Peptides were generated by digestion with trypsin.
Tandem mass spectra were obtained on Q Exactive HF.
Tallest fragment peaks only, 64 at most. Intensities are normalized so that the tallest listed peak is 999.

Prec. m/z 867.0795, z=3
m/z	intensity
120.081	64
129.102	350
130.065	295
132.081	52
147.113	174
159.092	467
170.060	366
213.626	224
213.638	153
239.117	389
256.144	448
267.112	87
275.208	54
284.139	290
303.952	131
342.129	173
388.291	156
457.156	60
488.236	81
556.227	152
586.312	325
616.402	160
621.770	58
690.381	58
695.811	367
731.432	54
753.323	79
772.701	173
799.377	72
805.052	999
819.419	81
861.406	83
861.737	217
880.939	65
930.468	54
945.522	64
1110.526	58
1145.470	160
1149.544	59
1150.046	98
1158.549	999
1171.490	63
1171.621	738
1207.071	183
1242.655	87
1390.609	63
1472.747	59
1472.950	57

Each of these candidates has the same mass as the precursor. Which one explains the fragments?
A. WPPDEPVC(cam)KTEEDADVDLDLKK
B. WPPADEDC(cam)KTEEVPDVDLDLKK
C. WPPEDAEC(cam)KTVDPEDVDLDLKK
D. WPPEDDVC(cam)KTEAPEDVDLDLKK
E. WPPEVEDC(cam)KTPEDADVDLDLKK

D fits best. Matched b and y ions per candidate: 9 for A, 9 for B, 11 for C, 15 for D and 10 for E.

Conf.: 0.99
What each peak is:
129.102	y1-H2O
147.113	y1
159.092	Imm-W
256.144	a2
275.208	y2
284.139	b2
342.129	internal-PED
388.291	y3
457.156	internal-PEDD
556.227	internal-PEDDV
586.312	y10++
616.402	y5
731.432	y6
772.701	y20+++
805.052	y21+++
861.406	p-NH3+++
861.737	p-NH3+++ M+1
880.939	y15++
930.468	y16++
945.522	y8
1149.544	y20-H2O++
1150.046	y20-NH3++
1158.549	y20++
1171.621	y10
1207.071	y21++
1242.655	y11
1472.747	y13